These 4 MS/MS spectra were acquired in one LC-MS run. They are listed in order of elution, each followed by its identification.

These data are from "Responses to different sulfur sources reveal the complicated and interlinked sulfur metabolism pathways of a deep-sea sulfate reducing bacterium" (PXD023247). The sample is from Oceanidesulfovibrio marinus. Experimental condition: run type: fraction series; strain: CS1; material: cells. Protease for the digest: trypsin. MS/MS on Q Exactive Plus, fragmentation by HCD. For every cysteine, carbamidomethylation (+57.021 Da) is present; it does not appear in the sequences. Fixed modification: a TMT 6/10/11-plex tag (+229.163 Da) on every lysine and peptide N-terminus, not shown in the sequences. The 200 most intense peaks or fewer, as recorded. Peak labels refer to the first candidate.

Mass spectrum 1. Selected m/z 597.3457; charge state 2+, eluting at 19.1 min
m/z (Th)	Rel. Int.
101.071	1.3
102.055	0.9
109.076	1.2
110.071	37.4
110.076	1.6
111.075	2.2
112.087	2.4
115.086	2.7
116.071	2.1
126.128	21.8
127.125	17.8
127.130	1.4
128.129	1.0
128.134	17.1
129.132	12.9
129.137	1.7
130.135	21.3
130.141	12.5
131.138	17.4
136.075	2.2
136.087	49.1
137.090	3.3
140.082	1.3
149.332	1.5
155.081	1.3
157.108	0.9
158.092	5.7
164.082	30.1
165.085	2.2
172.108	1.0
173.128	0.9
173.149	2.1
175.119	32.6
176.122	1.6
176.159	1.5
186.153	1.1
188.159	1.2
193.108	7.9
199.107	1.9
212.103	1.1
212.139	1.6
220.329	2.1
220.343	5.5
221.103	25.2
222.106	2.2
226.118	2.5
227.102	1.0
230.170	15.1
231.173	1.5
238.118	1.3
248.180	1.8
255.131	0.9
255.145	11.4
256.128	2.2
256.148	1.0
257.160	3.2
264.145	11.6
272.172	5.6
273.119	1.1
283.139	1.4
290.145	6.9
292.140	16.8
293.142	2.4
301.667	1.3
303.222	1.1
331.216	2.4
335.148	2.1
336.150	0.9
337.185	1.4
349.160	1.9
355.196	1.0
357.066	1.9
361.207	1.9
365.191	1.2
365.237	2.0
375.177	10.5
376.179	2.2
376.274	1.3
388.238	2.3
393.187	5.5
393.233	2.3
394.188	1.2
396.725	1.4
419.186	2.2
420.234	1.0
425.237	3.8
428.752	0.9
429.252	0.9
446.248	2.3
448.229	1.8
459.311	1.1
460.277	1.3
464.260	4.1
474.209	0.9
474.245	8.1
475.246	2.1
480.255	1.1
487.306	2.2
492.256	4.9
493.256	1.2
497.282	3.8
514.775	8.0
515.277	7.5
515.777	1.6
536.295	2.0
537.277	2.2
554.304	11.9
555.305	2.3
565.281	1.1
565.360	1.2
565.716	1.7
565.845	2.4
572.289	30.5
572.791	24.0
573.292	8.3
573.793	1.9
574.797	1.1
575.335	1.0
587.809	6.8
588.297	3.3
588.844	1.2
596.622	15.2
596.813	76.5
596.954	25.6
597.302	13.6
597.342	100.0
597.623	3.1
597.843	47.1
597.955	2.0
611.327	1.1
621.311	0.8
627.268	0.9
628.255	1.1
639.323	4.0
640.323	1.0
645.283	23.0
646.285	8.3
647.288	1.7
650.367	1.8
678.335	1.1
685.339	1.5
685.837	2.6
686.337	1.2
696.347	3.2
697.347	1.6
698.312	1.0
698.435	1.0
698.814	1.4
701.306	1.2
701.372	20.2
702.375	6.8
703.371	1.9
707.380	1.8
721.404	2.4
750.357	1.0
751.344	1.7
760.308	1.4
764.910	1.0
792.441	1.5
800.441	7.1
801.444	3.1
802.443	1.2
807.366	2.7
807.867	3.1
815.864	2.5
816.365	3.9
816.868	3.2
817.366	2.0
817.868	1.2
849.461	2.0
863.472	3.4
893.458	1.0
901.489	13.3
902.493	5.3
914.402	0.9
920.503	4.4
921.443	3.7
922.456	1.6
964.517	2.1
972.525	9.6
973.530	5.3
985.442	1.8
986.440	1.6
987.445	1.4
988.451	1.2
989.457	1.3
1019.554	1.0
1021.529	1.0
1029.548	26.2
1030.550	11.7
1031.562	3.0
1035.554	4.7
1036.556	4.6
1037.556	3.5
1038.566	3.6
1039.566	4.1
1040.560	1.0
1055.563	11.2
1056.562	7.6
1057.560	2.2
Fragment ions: 597.342 prec++; 597.843 prec++ iso1; 175.119 y(1)+; 126.128 tag reporter; 130.135 tag reporter; 127.125 tag reporter; 131.138 tag reporter; 128.134 tag reporter; 230.170 whole tag; 129.132 tag reporter; 130.141 tag reporter; 158.092 y(1)-NH3+; 920.503 b(8)+; 863.472 y(9)+; 257.160 y(2)-NH3+; 721.404 b(5)+; 331.216 b(1)+; 112.087 imm R-NH3; 388.238 b(2)+; 136.075 imm Y; 487.306 b(3)+; 849.461 b(7)+; 707.380 y(7)+; 650.367 b(4)+; 129.137 tag reporter; 176.122 y(1)+ iso1; 792.441 b(6)+; 231.173 whole tag iso1; 127.130 tag reporter; 303.222 a(1)+; 459.311 a(3)+; 128.129 tag reporter; 157.108 y(1)-H2O+
Peptide call: TGVYAAGAVR (good, 90%)
Modified residues: only the fixed ones | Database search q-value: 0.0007 | Neutral mass: 1192.677 Da | Order taken from the database: none

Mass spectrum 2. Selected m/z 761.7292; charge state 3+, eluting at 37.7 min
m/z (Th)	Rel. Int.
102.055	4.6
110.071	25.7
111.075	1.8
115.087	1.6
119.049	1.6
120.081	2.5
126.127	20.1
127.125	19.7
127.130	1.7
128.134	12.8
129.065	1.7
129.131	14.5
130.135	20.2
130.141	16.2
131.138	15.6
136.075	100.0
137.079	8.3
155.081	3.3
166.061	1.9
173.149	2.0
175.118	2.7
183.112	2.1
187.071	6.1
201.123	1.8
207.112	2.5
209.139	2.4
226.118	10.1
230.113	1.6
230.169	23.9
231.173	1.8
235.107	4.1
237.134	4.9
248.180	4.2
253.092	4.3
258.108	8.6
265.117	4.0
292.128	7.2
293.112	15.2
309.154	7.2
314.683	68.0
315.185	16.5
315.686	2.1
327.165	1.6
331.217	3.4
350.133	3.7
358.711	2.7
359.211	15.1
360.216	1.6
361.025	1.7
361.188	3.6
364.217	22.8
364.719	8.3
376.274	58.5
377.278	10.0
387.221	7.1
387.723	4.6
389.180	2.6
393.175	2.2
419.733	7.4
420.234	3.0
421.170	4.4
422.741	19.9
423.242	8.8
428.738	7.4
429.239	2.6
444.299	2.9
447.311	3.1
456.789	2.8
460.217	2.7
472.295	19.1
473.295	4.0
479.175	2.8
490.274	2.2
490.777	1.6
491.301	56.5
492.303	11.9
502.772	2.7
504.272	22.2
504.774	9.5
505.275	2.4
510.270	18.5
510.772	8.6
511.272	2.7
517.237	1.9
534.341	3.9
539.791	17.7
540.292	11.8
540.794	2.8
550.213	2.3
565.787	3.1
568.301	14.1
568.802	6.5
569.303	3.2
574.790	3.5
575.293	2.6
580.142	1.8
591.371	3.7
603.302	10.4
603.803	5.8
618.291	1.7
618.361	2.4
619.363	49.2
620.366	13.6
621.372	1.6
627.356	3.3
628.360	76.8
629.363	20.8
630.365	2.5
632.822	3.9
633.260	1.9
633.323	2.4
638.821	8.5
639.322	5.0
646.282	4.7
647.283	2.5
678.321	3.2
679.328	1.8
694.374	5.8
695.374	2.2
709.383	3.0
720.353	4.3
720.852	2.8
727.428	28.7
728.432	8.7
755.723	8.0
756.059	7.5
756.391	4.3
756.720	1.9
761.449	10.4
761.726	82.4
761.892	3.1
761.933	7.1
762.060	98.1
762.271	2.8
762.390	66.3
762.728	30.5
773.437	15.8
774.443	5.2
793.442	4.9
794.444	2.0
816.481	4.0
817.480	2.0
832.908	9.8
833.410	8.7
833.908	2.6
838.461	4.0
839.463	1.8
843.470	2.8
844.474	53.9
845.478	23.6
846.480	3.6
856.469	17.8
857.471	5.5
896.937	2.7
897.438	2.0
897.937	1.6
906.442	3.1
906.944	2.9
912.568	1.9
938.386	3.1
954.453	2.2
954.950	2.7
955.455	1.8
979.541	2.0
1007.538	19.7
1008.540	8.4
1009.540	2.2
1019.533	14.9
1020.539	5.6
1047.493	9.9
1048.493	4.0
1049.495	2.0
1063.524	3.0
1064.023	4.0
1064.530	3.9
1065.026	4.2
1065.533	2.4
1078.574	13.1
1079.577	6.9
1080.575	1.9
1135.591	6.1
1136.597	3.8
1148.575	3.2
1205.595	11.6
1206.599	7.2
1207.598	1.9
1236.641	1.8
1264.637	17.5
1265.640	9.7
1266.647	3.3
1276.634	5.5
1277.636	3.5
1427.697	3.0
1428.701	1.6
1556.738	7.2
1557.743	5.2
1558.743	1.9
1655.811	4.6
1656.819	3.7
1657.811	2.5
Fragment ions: 136.075 imm Y; 762.060 prec+++ iso1; 761.726 prec+++; 628.360 y(3)+; 314.683 y(3)++; 762.390 prec+++ iso2; 376.274 y(1)+; 491.301 y(2)+; 844.474 b(6)+; 619.363 b(3)+; 762.728 prec+++ iso3; 727.428 y(4)+; 110.071 imm H; 230.169 whole tag; 845.478 b(6)+ iso1; 364.217 y(4)++; 629.363 y(3)+ iso1; 130.135 tag reporter; 126.127 tag reporter; 1007.538 b(7)+; 127.125 tag reporter; 472.295 b(2)+; 510.270 y(6)++; 856.469 y(5)+; 1264.637 b(10)+; 315.185 y(3)++ iso1; 130.141 tag reporter; 773.437 b(5)+; 131.138 tag reporter; 293.112 EY internal; 359.211 b(1)+; 1019.533 y(6)+; 129.131 tag reporter; 620.366 b(3)+ iso1; 1078.574 b(8)+; 128.134 tag reporter; 492.303 y(2)+ iso1; 1205.595 y(8)+; 603.302 y(8)++; 226.118 PGA internal; 377.278 y(1)+ iso1; 832.908 y(13)++; 1265.640 b(10)+ iso1; 728.432 y(4)+ iso1; 833.410 y(13)++ iso1; 258.108 AGE internal; 510.772 y(6)++ iso1; 638.821 y(9)++; 1008.540 b(7)+ iso1; 137.079 imm Y iso1; 364.719 y(4)++ iso1; 755.723 prec-H2O+++; 756.059 prec-H2O+++ iso1; 419.733 y(5)-H2O++; 428.738 y(5)++; 292.128 GAY internal; 1206.599 y(8)+ iso1; 1556.738 b(12)+; 1079.577 b(8)+ iso1; 187.071 GE internal; 1135.591 b(9)+; 603.803 y(8)++ iso1; 1020.539 y(6)+ iso1; 857.471 y(5)+ iso1; 1276.634 y(9)+; 1557.743 b(12)+ iso1; 774.443 b(5)+ iso1; 639.322 y(9)++ iso1; 237.134 VH internal; 102.055 imm E; 1655.811 b(13)+; 421.170 YAGE internal; 253.092 HD internal; 756.391 prec-H2O+++ iso2; 720.353 y(10)++; 235.107 AY internal; 838.461 y(5)-H2O+; 473.295 b(2)+ iso1; 265.117 EY-CO internal; 816.481 a(6)+; 1136.597 b(9)+ iso1; 350.133 GEY internal; 1656.819 b(13)+ iso1; 591.371 a(3)+; 846.480 b(6)+ iso2; 574.790 y(7)++; 1277.636 y(9)+ iso1; 331.217 a(1)+; 155.081 PG internal; 1266.647 b(10)+ iso2; 1148.575 y(7)+; 906.442 y(14)++; 565.787 y(7)-H2O++; 420.234 y(5)-H2O++ iso1; 1427.697 b(11)+; 906.944 y(14)++ iso1; 444.299 a(2)+; 479.175 GEYE internal; 720.852 y(10)++ iso1; 954.950 b(15)++ iso1; 511.272 y(6)++ iso2; 460.217 PGAYA internal; 896.937 b(14)++; 429.239 y(5)++ iso1; 575.293 y(7)++ iso1; 389.180 PGAY internal; 833.908 y(13)++ iso2; 120.081 imm F; 1657.811 b(13)+ iso2; 207.112 AY-CO internal; 630.365 y(3)+ iso2; 209.139 VH-CO internal; 954.453 b(15)++; 1009.540 b(7)+ iso2; 315.686 y(3)++ iso2; 817.480 a(6)+ iso1; 897.438 b(14)++ iso1; 979.541 a(7)+; 517.237 PGAYAG internal; 756.720 prec-H2O+++ iso3; 1558.743 b(12)+ iso2; 1080.575 b(8)+ iso2; 1207.598 y(8)+ iso2; 231.173 whole tag iso1; 1236.641 a(10)+; 839.463 y(5)-H2O+ iso1; 955.455 b(15)++ iso2; 111.075 imm H iso1; 129.065 GA internal; 127.130 tag reporter; 897.937 b(14)++ iso2; 621.372 b(3)+ iso2; 360.216 b(1)+ iso1; 1428.701 b(11)+ iso1
Peptide call: EIFPGAYAGEYEVHDK (firm, 99%)
Modified residues: only the fixed ones | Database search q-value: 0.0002 | From protein: histidine kinase (DQK91_03960, A0A6P1ZL53) | Residues: 199-214 | Neutral mass: 2282.166 Da | Order taken from the database: P4-G5

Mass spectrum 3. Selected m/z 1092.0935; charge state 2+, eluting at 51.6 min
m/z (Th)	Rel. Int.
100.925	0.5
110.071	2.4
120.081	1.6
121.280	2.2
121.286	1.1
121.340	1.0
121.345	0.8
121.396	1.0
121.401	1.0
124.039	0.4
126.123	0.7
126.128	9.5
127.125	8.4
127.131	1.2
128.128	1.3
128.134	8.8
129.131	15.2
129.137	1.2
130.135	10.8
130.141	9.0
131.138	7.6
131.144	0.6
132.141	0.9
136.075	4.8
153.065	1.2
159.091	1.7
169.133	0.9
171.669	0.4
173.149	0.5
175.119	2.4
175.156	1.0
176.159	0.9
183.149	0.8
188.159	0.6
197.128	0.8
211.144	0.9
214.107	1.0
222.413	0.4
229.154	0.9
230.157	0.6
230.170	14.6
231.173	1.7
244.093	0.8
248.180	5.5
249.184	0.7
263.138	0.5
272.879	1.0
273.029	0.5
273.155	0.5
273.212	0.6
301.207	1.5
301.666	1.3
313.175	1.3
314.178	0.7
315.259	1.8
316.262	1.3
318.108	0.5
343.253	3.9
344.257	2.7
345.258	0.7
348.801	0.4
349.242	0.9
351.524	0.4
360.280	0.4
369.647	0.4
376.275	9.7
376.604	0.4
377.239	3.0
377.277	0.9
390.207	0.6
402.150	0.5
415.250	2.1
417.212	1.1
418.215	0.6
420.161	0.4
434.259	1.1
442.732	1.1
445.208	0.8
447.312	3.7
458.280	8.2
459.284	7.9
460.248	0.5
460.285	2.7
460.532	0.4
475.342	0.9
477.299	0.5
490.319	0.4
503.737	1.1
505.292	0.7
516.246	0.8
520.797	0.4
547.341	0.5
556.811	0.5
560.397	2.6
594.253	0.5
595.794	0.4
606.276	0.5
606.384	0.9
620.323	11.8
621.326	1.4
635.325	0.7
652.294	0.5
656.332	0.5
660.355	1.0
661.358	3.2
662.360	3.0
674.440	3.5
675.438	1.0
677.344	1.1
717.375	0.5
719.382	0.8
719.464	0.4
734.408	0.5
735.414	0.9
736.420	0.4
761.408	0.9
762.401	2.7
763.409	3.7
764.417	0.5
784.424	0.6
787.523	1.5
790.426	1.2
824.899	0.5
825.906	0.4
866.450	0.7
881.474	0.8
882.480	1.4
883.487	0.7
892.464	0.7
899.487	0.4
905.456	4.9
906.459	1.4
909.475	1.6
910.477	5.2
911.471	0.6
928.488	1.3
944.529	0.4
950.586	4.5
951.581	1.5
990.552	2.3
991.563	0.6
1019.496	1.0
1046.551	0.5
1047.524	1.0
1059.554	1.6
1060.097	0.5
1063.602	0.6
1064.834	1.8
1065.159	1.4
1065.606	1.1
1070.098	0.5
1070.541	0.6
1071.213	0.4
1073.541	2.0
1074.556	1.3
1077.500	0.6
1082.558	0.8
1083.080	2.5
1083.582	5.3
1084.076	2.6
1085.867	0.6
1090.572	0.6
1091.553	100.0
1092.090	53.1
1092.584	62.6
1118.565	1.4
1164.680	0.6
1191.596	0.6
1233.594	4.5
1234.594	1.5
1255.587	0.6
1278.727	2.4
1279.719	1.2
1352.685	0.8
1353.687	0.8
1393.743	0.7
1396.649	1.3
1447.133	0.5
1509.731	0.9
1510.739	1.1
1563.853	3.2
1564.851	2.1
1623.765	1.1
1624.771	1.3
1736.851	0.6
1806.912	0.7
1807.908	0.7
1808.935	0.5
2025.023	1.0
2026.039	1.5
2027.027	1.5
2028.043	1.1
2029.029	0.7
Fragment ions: 1092.584 prec++ iso1; 1092.090 prec++; 129.131 tag reporter; 230.170 whole tag; 620.323 b(4)+; 130.135 tag reporter; 376.275 y(1)+; 126.128 tag reporter; 130.141 tag reporter; 128.134 tag reporter; 127.125 tag reporter; 131.138 tag reporter; 1083.582 prec-NH3++; 905.456 b(7)+; 136.075 imm Y; 1233.594 b(10)+; 950.586 y(6)+; 447.312 y(2)+; 674.440 y(4)+; 1563.853 y(12)+; 377.239 b(1)+; 560.397 y(3)+; 1084.076 prec-NH3++ iso1; 1083.080 prec-H2O++; 1278.727 y(9)+; 1564.851 y(12)+ iso1; 231.173 whole tag iso1; 120.081 imm F; 1234.594 b(10)+ iso1; 787.523 y(5)+; 951.581 y(6)+ iso1; 621.326 b(4)+ iso1; 1118.565 b(9)+; 906.459 b(7)+ iso1; 1396.649 b(11)+; 1624.771 b(13)+ iso1; 128.128 tag reporter; 1279.719 y(9)+ iso1; 790.426 b(6)+; 129.137 tag reporter; 127.131 tag reporter; 434.259 b(2)+; 1065.606 y(7)+; 1510.739 b(12)+ iso1; 677.344 b(5)+; 1623.765 b(13)+; 675.438 y(4)+ iso1; 1019.496 b(8)+; 349.242 a(1)+; 377.277 y(1)+ iso1; 1509.731 b(12)+; 132.141 tag reporter iso1; 244.093 GAD internal; 866.450 y(14)-H2O++; 505.292 b(3)+; 1393.743 y(10)+; 126.123 tag reporter; 1736.851 b(14)+; 1164.680 y(8)+; 131.144 tag reporter; 1090.572 a(9)+; 477.299 a(3)+
Peptide call: FGADGLDNVDYINLAK (firm, 99%)
Modified residues: only the fixed ones | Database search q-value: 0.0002 | Neutral mass: 2182.172 Da | Order taken from the database: none

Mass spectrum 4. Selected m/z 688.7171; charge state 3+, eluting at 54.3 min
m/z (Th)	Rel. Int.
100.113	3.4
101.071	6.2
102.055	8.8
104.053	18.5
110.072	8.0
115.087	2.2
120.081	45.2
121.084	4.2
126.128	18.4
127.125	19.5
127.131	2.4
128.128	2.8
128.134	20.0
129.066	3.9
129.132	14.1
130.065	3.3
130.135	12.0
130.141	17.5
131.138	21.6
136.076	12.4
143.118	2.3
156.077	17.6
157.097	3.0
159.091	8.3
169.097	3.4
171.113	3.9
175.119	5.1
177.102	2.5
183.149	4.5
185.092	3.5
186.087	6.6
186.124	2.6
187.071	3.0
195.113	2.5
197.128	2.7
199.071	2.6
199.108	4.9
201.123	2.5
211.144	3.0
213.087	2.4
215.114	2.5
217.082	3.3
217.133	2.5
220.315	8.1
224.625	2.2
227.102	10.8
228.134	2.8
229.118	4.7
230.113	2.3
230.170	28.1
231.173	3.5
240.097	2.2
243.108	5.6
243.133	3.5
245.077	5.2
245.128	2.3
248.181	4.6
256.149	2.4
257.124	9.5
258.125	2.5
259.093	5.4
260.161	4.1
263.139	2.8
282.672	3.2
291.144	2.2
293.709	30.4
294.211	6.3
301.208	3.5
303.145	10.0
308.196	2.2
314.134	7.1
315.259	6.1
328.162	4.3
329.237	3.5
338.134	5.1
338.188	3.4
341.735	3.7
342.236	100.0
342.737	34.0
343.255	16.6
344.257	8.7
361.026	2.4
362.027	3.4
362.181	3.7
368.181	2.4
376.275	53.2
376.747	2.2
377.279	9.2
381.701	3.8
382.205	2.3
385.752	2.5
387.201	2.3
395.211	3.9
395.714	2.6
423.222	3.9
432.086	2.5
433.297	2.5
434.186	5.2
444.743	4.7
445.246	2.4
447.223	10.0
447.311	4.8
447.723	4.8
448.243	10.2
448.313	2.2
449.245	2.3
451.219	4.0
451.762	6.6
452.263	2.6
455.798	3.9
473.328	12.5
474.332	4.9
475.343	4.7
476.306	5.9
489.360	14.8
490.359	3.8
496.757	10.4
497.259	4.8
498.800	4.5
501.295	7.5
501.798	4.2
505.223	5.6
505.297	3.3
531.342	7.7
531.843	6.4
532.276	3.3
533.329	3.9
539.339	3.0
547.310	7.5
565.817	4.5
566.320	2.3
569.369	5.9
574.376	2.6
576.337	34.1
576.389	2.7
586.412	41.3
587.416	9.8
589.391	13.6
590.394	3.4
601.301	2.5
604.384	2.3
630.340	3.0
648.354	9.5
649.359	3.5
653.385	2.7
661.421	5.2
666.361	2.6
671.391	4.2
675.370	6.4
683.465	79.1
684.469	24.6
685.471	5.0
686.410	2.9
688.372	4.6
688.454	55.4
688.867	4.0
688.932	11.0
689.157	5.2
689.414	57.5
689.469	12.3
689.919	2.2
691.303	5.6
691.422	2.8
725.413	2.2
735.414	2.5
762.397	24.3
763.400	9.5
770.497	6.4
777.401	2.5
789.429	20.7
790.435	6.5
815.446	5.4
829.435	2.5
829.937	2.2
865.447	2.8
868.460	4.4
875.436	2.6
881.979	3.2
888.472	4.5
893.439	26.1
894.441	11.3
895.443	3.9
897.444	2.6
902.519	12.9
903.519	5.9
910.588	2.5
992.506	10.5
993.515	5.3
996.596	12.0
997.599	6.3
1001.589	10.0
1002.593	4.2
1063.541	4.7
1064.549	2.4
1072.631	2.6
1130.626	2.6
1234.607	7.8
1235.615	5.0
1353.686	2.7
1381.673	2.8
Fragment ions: 342.236 y(4)++; 683.465 y(4)+; 376.275 y(1)+; 120.081 imm F; 586.412 y(3)+; 342.737 y(4)++ iso1; 293.709 y(3)++; 230.170 whole tag; 893.439 b(6)+; 684.469 y(4)+ iso1; 762.397 b(5)+; 131.138 tag reporter; 128.134 tag reporter; 127.125 tag reporter; 104.053 imm M; 126.128 tag reporter; 130.141 tag reporter; 489.360 y(2)+; 129.132 tag reporter; 130.135 tag reporter; 894.441 b(6)+ iso1; 992.506 b(7)+; 1001.589 y(8)+; 587.416 y(3)+ iso1; 648.354 b(4)+; 763.400 b(5)+ iso1; 377.279 y(1)+ iso1; 1234.607 b(11)+; 186.087 AGG internal; 294.211 y(3)++ iso1; 101.071 AG-CO internal; 243.108 AGGG internal; 993.515 b(7)+ iso1; 1235.615 b(11)+ iso1; 685.471 y(4)+ iso2; 1063.541 b(8)+; 183.149 PI-CO internal; 121.084 imm F iso1; 1002.593 y(8)+ iso1; 533.329 b(3)+; 171.113 VA internal; 129.066 AG internal; 895.443 b(6)+ iso2; 490.359 y(2)+ iso1; 649.359 b(4)+ iso1; 231.173 whole tag iso1; 211.144 PI internal; 630.340 b(4)-H2O+; 865.447 a(6)+; 128.128 tag reporter; 228.134 VAG internal; 1381.673 b(12)+; 1353.686 a(12)+; 1072.631 y(9)+; 195.113 PP internal; 217.133 FP-CO internal; 1064.549 b(8)+ iso1; 127.131 tag reporter; 245.128 FP internal; 143.118 VA-CO internal; 308.196 PPI internal
Peptide call: GFVDNMVAGGGFPPIK (firm, 99%)
Modified residues: only the fixed ones | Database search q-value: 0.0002 | From protein: Multidrug transporter (DQK91_16395, A0A6P1ZCX5) | Residues: 54-69 | Neutral mass: 2063.129 Da | Order taken from the database: G1-V3